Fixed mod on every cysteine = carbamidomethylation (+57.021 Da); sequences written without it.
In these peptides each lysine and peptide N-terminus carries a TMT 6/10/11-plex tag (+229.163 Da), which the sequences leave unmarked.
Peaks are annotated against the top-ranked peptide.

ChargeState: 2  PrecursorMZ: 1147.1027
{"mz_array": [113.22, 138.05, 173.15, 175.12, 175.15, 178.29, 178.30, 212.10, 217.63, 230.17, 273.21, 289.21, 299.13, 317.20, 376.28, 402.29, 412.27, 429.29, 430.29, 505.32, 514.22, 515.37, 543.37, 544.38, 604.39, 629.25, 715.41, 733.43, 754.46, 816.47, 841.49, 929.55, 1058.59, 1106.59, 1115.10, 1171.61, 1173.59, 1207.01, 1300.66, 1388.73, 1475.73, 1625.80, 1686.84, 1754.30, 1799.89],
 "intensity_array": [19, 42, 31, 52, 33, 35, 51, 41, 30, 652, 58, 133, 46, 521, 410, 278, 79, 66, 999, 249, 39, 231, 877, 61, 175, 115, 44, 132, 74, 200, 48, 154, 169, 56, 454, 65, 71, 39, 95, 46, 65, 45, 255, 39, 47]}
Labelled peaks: 376.28 is y1, 505.32 is y2, 604.39 is y3, 733.43 is y4, 317.20 is b1, 430.29 is b2, 543.37 is b3, 754.46 is b5, 841.49 is b6, 1171.61 is b9, 1300.66 is b10, 715.41 is y4-18, 816.47 is y5-64, 929.55 is y6-64, 1058.59 is y7-64, 1686.84 is y13-64, 412.27 is b2-18, 289.21 is a1, 402.29 is a2, 515.37 is a3, 1115.10 is precursor-64(2+), 212.10 is internal PN, 299.13 is internal PNS, 629.25 is internal PNSSQD, 230.17 is intact tag
Peptide call: SLLPNSSQDELM(ox)EVEK [99%]
Mods: oxidation on M12
Chemical formula: C92[13C]8H167N21[15N]2O35S
Monoisotopic mass: 2292.1925 Da
Precursor error: -0.7 ppm
Bonds covered: 11 of 15
From protein: Serine/arginine repetitive matrix protein 2 (Srrm2, Q8BTI8)
Residues: 1188-1203
Organism: Mus musculus

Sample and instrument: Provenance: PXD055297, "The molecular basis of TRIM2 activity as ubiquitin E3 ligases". Species in the dataset: Homo sapiens and Mus musculus. Conditions of this sample: method: TMT isobaric labelling, high pH reversed-phase fractionation, nanoLC-MS/MS DDA; fraction: fraction 10. The protein sample was treated with trypsin for digestion. Fragmentation used: HCD.